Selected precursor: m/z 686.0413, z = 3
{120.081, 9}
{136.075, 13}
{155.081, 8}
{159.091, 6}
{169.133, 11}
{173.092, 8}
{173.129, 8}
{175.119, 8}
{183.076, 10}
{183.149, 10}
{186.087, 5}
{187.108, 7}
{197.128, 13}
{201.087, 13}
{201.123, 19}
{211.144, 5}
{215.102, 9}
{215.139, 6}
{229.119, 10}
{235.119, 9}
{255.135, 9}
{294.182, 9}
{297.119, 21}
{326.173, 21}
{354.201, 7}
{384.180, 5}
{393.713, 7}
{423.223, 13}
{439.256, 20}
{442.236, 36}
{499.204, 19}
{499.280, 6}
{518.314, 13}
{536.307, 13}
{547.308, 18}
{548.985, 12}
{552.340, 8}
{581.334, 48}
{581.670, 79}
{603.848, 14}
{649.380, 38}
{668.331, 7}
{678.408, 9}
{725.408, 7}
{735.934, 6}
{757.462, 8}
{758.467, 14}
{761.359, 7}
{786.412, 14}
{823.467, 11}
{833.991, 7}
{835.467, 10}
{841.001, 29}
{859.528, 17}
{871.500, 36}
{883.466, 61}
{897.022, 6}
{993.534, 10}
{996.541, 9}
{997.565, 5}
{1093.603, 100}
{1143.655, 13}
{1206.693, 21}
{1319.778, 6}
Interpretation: EANPPVEILPLPHMMVLR
P(correct): 0.99
Other contenders: nothing close
Modifications: none; Calculated mass: 2055.1009 Da; Precursor mass error: +0.6 ppm; Intensity explained: 60%; Cleavages seen: 10 of 17; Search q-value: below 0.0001; Taxon: Toxoplasma gondii; Neutral mass: 2055.102 Da; Stretches of unproven order: E1-A2, P4-E7, H13-M14, M15-L17
Fragment annotation: 175.12 [y1]; 518.31 [y4]; 786.41 [y6]; 393.71 [y6(2+)]; 883.47 [y7]; 442.24 [y7(2+)]; 996.54 [y8]; 1093.60 [y9]; 547.31 [y9(2+)]; 1206.69 [y10]; 603.85 [y10(2+)]; 1319.78 [y11]; 871.50 [y15(2+)]; 581.33 [y15(3+)]; 201.09 [b2]; 183.08 [b2-H2O]; 297.12 [b3-H2O]; 173.09 [a2]; 294.18 [int(PPV)]; 326.17 [int(PVE)]; 423.22 [int(PPVE)]; 439.26 [int(PVEI)]; 536.31 [int(PPVEI)]; 552.34 [int(PVEIL)]; 581.67 [y15(3+) 13C]

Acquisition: Sample species: Toxoplasma gondii ME49. The sample: strain: ME49; extract: in-gel tryptic digest. Cleaved with trypsin. Measured on Orbitrap Eclipse.